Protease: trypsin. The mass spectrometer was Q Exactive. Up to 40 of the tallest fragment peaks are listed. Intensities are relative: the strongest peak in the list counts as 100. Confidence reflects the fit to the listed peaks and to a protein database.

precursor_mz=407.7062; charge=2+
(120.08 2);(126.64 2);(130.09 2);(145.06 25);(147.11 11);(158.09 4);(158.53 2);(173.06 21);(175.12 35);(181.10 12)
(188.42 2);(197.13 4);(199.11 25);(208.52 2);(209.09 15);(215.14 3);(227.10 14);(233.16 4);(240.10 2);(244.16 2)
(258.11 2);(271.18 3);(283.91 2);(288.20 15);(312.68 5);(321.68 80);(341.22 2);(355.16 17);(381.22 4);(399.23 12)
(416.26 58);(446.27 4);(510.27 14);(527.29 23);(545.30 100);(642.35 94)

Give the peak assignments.
a2 145.06; y1-NH3 158.09; b2 173.06; y1 175.12; internal-PE-CO 199.11; internal-PE-H2O 209.09; internal-PE 227.10; internal-EQ-H2O 240.10; internal-EQ 258.11; y2-NH3 271.18; y2 288.20; y5-H2O²⁺ 312.68; y5²⁺ 321.68; internal-PEQ 355.16; y3-NH3 399.23; y3 416.26; y4-H2O 527.29; y4 545.30; y5 642.35

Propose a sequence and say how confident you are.
DGPEQLR
Conf.: 0.99